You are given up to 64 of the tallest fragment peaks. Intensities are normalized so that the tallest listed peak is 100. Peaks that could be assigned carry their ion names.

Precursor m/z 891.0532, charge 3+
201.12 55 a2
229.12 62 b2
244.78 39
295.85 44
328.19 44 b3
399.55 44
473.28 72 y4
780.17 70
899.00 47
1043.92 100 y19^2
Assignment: DLVASVPDMQGDGEDNHMDGDK[Acetyl]GAR
Estimated confidence: 0.60
Also possible: anything else, probability 0.40

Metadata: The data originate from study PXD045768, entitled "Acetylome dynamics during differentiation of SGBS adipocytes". The sample under study is from Homo sapiens. The protease used was trypsin. MS instrument: Q Exactive HF.